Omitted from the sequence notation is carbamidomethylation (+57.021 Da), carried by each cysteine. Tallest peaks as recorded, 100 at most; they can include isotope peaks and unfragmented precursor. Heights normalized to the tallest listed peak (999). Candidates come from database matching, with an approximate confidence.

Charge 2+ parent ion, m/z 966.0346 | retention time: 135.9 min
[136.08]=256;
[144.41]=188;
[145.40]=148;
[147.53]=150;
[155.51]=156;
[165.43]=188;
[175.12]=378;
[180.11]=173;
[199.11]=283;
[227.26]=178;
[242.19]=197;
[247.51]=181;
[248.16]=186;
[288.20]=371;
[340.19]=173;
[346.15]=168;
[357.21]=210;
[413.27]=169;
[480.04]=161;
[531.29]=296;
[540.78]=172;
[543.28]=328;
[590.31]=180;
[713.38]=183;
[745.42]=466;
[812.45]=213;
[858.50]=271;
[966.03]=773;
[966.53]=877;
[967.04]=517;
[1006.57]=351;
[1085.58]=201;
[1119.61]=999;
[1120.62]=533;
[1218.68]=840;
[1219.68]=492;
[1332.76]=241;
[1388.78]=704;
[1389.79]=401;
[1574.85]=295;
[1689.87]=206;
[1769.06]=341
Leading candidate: KLDADGLVNFITINEIR
Estimated confidence: 99%
Chemical formula: C86H143N23O27; Monoisotopic mass: 1930.0524 Da; Precursor mass error: +1.2 ppm; Explained intensity: 70%; Cleavages seen: 10 of 16; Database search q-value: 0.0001; Protein: Endoplasmic reticulum resident protein 27 (erp27, A0A671YHN1); Position in protein: 109-125; Taxon: Sparus aurata; Measured neutral mass: 1930.055 Da; Residues the ladder does not order: K1-L2, A4-D5, G6-L7, N9-F10, T12-I13, N14-E15
Fragment ions: 175.12 (y1) | 242.19 (b2) | 288.20 (y2) | 340.19 (b3-NH3) | 357.21 (b3) | 531.29 (y4) | 543.28 (b5) | 713.38 (b7) | 745.42 (y6) | 812.45 (b8) | 858.50 (y7) | 966.03 (precursor++) | 966.53 (precursor++ isotope) | 967.04 (precursor++ 2nd isotope) | 1119.61 (y9) | 1120.62 (y9 isotope) | 1218.68 (y10) | 1219.68 (y10 isotope) | 1388.78 (y12) | 1389.79 (y12 isotope) | 1574.85 (y14) | 1689.87 (y15)

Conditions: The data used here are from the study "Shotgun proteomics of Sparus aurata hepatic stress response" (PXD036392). Species sampled: Sparus aurata. The protease used was trypsin. The instrument used was Q Exactive.